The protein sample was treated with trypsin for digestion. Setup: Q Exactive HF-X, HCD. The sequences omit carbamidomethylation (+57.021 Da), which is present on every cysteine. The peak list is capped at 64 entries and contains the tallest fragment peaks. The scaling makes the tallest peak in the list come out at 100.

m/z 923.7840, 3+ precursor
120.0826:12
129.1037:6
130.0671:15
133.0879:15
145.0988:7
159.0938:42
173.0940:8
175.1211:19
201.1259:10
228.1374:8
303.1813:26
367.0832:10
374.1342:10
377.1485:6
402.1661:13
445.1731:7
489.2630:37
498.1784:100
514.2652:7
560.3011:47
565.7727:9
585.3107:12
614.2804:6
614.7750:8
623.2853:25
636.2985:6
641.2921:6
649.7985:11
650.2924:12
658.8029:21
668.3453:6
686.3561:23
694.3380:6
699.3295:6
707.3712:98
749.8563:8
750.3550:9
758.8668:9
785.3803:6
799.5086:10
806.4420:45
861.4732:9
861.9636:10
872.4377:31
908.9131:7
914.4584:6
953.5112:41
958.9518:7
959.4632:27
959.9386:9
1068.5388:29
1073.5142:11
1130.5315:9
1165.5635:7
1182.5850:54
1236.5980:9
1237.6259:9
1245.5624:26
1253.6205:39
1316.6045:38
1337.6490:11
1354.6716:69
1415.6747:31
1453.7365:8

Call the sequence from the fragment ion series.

For the precursor at m/z 923.7840 in charge state 3+, the neutral mass is 2768.330 Da.

The y ions, taken from the C-terminus, build up from water plus a proton (19.018):
y1 175.1211: +156.1033 = R
y2 303.1813: +128.0602 = Q
y3 489.2630: +186.0817 = W
y4 560.3011: +71.0381 = A
y5 707.3712: +147.0701 = F
y6 806.4420: +99.0708 = V
y7 953.5112: +147.0692 = F
y8 1068.5388: +115.0276 = D
y9 1182.5850: +114.0462 = N
y10 1253.6205: +71.0355 = A
y11 1354.6716: +101.0511 = T
y12 1453.7365: +99.0649 = V
How far from the last y ion to MH+? 1315.60 = a gap of unknown composition

The b series is read from the N-terminus and starts from a proton (1.007):
b ion 514.2652: +513.2579 = a gap of unknown composition
b ion 585.3107: +71.0455 = A
b ion 686.3561: +101.0454 = T
b ion 872.4377: +186.0816 = W
b ion 959.4632: +87.0255 = S
b ion 1073.5142: +114.0510 = N
b ion 1130.5315: +57.0173 = G
b ion 1245.5624: +115.0309 = D
b ion 1316.6045: +71.0421 = A
b ion 1415.6747: +99.0702 = V

These singly charged ions give only part of the sequence: [513.2579]ATWSNGDAVTANDFVFAWQR.

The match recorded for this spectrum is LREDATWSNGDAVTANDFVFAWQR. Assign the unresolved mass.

The gap of 513.2579 is LRED, calculated 513.255.
The whole peptide comes to 2768.294 Da, against 2768.330 measured.

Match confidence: 0.99
Fragment annotation:
ion	m/z
y5+	707.3712
y11+	1354.6716
y9+	1182.5850
y4+	560.3011
y6+	806.4420
W immonium	159.0938
y7+	953.5112
y10+	1253.6205
b12+	1316.6045
y3+	489.2630
b7+	872.4377
b13+	1415.6747
y8+	1068.5388
b8+	959.4632
b11+	1245.5624
y2+	303.1813
b11++	623.2853
b6+	686.3561
b12++	658.8029
y1+	175.1211
int. TAND	402.1661
b5+	585.3107
b12-NH3++	650.2924
F immonium	120.0826
b9+	1073.5142
y11-NH3+	1337.6490
b12-H2O++	649.7985
int. SNGD	374.1342
int. VT	201.1259
b14-NH3++	750.3550
b10++	565.7727
b14++	758.8668
y10-NH3+	1236.5980
b10+	1130.5315
b14-H2O++	749.8563
y12+	1453.7365
b11-NH3++	614.7750
int. AT	173.0940
b17++	908.9131
y9-NH3+	1165.5635
int. AT-CO	145.0988
b4+	514.2652
b13-H2O++	699.3295
b6-H2O+	668.3453
b15-H2O++	785.3803
b11-H2O++	614.2804
int. NDF	377.1485